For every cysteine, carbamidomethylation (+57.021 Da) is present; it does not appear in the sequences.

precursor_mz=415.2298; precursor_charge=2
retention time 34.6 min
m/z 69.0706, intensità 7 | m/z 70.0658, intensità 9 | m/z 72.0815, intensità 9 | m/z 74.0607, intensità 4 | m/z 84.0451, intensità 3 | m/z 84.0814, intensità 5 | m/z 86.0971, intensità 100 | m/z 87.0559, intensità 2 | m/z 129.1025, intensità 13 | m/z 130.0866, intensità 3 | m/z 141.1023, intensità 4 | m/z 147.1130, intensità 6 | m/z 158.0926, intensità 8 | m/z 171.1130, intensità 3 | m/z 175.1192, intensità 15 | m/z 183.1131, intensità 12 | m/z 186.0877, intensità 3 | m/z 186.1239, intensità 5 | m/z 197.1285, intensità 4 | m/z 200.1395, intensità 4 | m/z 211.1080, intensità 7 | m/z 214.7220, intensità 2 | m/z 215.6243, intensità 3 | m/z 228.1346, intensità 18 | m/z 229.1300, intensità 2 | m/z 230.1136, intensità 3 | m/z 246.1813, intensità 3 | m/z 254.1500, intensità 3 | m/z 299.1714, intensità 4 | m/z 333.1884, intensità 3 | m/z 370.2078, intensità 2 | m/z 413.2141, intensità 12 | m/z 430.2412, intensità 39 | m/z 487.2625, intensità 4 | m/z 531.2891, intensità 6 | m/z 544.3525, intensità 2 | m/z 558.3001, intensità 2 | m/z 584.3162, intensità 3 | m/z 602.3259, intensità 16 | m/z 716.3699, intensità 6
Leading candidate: INATPSAR (0.99)
PTMs: none | Molecular formula: C34H60N12O12 | Theoretical neutral mass: 828.4454 Da | Precursor mass error: -0.4 ppm | Matched intensity: 74% | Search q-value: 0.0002 | Organism: Staphylococcus aureus | Measured neutral mass: 828.445 Da
Fragment ions: 70.0658 immonium P | 74.0607 immonium T | 86.0971 immonium L/I | 87.0559 immonium N | 158.0926 y1-17 | 175.1192 y1 | 186.0877 NA internal | 200.1395 a2 | 211.1080 b2-17 | 215.6243 y4^2 | 228.1346 b2 | 229.1300 y2-17 | 299.1714 b3 | 333.1884 y3 | 413.2141 y4-17 | 430.2412 y4 | 531.2891 y5 | 584.3162 y6-18 | 602.3259 y6 | 716.3699 y7

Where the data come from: Sample species: Staphylococcus aureus. Sample details: strain: SA191REV (sequence type 239); material: cells; medium: LB. The proteins had been digested by trypsin. Instrument | Q Exactive HF.